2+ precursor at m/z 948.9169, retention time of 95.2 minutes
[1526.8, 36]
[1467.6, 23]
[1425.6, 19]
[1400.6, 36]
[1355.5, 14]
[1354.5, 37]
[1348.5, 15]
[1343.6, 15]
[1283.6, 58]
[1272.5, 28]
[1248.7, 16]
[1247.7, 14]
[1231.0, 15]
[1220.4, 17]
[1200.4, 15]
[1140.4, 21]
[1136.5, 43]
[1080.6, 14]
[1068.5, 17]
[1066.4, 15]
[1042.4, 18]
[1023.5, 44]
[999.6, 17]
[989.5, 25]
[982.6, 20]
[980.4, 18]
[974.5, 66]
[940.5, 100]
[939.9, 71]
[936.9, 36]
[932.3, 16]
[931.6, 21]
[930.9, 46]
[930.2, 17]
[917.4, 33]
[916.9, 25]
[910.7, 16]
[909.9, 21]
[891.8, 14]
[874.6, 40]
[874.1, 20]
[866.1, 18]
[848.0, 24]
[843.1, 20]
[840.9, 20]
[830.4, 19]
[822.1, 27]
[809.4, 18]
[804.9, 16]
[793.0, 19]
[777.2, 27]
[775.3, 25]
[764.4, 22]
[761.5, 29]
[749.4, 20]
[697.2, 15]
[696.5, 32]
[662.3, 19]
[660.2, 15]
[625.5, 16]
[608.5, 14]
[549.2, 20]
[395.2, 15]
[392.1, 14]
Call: VLGC[+57.0215]LAM[+15.9949]IDDDETDWK (firm, 99%)
Molecular formula: C80H125N19O30S2
Theoretical neutral mass: 1895.8281 Da
Share of listed intensity explained: 26%
Source protein: inorganic diphosphatase (AB1Y20_020116, A0AB34JWA3)
Location: 378-393
Observed mass: 1895.819 Da
Stretches of unproven order: V1-L2, G3-C4, D10-E12, T13-K16
Assignments:
ion	m/z
y4+	549.2
b7+	761.5
y14++	843.1
b8+	874.6
precursor-H2O++	939.9
b9+	989.5
y8+	1023.5
y9+	1136.5
y10+	1283.6
y11+	1354.5
y11+ isotope	1355.5
y12+	1467.6

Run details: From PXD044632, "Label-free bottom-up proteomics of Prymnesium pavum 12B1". The biological source of the sample is Prymnesium parvum. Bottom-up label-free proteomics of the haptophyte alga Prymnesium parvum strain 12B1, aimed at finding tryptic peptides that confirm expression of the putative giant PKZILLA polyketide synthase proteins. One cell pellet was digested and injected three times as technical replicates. Sample conditions: strain: 12B1; material: lyophilized cell pellet; extract: tryptic peptides (urea/SDS lysate). Protein digestion was performed with trypsin. MS instrument: Orbitrap Fusion | fragmentation: CID. Expect fragment mass errors of up to 0.5 m/z.